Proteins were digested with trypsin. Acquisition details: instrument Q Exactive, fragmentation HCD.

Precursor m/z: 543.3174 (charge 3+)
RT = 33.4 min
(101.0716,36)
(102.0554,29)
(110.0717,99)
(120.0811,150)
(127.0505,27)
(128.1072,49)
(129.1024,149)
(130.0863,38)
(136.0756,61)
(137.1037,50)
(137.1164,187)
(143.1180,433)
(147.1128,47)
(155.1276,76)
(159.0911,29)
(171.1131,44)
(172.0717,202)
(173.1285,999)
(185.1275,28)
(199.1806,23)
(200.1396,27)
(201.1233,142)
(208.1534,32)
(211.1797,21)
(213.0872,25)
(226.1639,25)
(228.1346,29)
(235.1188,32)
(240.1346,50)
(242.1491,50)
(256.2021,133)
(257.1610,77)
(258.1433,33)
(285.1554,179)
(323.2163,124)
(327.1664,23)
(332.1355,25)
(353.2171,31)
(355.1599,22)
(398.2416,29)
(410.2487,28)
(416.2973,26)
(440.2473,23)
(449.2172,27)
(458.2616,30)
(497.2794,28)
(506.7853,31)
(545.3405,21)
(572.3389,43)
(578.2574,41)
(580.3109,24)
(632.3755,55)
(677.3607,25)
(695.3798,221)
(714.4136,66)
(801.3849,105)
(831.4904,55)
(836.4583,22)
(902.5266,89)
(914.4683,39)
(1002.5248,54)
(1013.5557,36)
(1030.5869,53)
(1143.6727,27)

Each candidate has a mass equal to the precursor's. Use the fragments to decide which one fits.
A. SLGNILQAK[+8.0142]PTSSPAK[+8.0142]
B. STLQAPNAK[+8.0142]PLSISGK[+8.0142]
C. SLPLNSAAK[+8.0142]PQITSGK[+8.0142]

It's A: SLGNILQAK[+8.0142]PTSSPAK[+8.0142].

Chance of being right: 99%
Peak labels: 101.0716 imm(Q), 137.1164 y1-H2O, 143.1180 int LG-CO, 155.1276 y1, 171.1131 int LG, 172.0717 int GN, 173.1285 a2, 200.1396 int NI-CO, 201.1233 b2, 208.1534 y2-H2O, 226.1639 y2, 228.1346 int NI, 240.1346 b3-H2O, 242.1491 int LQ, 258.1433 b3, 285.1554 int LGN, 323.2163 y3, 355.1599 b4-NH3, 398.2416 int LGNI, 410.2487 y4, 497.2794 y5, 572.3389 y11^2+, 695.3798 y7, 714.4136 y14^2+, 831.4904 y8, 902.5266 y9, 1013.5557 y10-NH3, 1030.5869 y10, 1143.6727 y11